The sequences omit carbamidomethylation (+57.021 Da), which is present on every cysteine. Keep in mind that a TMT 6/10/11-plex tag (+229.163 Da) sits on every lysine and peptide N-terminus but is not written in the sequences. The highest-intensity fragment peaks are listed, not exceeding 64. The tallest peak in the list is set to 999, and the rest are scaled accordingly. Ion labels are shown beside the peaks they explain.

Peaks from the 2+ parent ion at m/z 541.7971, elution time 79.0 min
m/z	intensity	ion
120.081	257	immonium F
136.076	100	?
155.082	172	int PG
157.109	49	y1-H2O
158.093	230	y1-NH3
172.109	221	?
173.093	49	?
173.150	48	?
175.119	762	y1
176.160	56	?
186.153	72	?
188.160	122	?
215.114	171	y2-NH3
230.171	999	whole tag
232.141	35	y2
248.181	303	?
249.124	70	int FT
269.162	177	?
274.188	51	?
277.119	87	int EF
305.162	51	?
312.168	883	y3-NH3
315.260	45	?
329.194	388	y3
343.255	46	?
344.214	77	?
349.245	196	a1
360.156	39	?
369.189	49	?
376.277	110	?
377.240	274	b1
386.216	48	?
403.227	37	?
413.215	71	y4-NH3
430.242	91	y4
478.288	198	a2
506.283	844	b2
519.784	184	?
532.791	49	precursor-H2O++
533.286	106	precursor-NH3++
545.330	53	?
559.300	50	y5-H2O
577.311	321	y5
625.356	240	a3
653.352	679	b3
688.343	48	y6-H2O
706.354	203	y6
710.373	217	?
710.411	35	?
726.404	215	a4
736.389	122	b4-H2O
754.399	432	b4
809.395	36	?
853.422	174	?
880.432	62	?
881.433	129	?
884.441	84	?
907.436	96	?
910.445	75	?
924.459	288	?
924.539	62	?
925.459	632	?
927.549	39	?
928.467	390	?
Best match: FEFTPGR
ID confidence: 0.99
Alternative assignments: -
PTMs: only the fixed ones
Calculated mass: 1081.5759 Da
Share of listed intensity explained: 66%
Cleavages seen: 6 of 6
Observed mass: 1081.580 Da
Order not shown by the fragments: none

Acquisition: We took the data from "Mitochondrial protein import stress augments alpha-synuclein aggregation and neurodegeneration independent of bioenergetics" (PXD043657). The sample is from Mus musculus. Sample details: material: spinal cord, Triton X-100 insoluble fraction; extract: 0.5% Triton X-100 insoluble fraction. Proteolysis was carried out with trypsin. Spectra were acquired on Orbitrap Fusion Lumos.